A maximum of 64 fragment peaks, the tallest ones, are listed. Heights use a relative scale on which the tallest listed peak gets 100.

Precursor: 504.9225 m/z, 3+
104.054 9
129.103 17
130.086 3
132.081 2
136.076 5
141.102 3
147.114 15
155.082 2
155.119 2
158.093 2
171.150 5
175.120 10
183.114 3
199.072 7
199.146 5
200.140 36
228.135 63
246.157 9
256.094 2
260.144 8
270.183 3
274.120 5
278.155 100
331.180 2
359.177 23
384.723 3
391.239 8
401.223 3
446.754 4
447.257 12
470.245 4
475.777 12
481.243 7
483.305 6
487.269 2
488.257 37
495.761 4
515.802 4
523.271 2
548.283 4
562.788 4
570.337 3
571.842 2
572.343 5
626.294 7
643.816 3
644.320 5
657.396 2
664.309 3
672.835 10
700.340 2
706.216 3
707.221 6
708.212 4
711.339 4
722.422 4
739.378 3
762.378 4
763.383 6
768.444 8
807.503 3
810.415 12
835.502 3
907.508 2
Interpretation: APGYGLDKYSQSAR - very likely, 90%
Precursor error: +5.8 ppm | Share of listed intensity explained: 11% | Backbone bonds with an ion: 8 of 13 | Observed mass: 1511.746 Da
Ions assigned:
136.076 immonium Y
141.102 a2
158.093 y1-NH3
175.120 y1
246.157 y2
481.243 y13(3+)
548.283 y5
562.788 y10(2+)
644.320 y11(2+)
664.309 y12-NH3(2+)
672.835 y12(2+)
711.339 y6
Likely co-fragmented peptide: VVALSGGYSR, 2+, precursor 504.78. Ions: b2 199.146, b3 270.183, y6 626.294, y7 739.378, y8 810.415

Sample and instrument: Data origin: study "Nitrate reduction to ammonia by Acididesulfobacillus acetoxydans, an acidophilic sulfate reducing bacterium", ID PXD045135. The sample was prepared from Acididesulfobacillus acetoxydans. Sample conditions: strain: DSM 29876; material: cells; medium: anoxic basal medium with glycerol and yeast extract; time: mid-exponential phase; treatment: nitrate as electron acceptor (20 mM nitrate). Proteolytic enzyme: trypsin. The spectra come from Orbitrap Exploris 480, and fragmentation was by HCD.